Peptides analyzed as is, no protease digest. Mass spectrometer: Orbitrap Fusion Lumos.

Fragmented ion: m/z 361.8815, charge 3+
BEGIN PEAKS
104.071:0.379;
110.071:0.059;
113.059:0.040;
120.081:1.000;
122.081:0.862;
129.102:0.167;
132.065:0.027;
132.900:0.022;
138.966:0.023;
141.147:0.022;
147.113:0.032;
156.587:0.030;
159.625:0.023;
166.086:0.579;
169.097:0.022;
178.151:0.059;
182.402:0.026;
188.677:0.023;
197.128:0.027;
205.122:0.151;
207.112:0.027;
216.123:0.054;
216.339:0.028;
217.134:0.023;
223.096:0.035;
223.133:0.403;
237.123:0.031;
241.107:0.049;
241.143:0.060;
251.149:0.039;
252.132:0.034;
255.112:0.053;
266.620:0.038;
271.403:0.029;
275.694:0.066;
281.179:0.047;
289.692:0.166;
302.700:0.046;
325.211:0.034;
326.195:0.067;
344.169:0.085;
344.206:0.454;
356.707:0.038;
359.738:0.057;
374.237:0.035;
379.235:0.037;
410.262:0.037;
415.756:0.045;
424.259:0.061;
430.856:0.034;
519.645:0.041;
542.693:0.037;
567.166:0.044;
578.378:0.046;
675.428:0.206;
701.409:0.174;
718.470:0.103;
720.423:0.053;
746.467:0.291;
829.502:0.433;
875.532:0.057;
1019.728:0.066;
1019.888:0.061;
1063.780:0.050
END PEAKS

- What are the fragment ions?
  immonium F = 120.081 | y1+ = 166.086 | y2+ = 237.123 | b5-NH3++ = 281.179 | b5++ = 289.692 | b8++ = 424.259 | b5+ = 578.378 | b6+ = 675.428 | a7+ = 718.470 | b7+ = 746.467 | b8-H2O+ = 829.502

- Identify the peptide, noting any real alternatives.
  KPRVPPATAF
Confidence: high, 99%
Other candidates: nothing close

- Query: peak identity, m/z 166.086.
  m/z: 166.086 | Ion: y1+ | Description: the last residue (F), charge 1+

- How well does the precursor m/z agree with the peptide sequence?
  The calculated m/z equals 361.8818; accordingly, the error equals -0.9 ppm.